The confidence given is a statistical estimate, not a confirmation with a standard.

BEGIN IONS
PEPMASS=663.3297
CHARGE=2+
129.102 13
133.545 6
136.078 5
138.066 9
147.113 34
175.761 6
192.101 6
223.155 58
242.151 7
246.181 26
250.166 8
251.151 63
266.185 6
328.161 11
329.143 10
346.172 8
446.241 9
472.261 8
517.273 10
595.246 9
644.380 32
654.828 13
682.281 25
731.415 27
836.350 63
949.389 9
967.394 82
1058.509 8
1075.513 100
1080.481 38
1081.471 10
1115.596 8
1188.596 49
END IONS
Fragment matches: 147.113 y1 +K; 246.181 y2 +V; 644.380 y6; 731.415 y7 +S; 1075.513 y10 +DND; 1188.596 y11 +L; 251.151 b2 +HL; 595.246 b5 +DND; 682.281 b6 +S; 836.350 b8 +PG; 967.394 b9 +M; 1080.481 b10 +L; 129.102 y1-H2O; 949.389 b9-H2O; 223.155 a2
Hits: {"HLDNDSPGMLVK": 0.99}
Modified residues: none | Formula: C56H92N16O19S | Theoretical neutral mass: 1324.6445 Da | Cleavages seen: 8 of 11 | Residues the ladder does not order: D3-D5, P7-G8

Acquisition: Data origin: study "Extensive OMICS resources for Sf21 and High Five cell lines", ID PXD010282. Species listed for the study: Spodoptera frugiperda and Trichoplusia ni. Experimental condition: strain: High Five; material: cells; extract: tryptic peptides, high pH reversed-phase prefractionated; method: MaxQuant Andromeda peak list, HCD FTMS. The protease used was trypsin. Peaks come from MaxQuant's processed lists, in which most multiply charged fragments are given as 1+.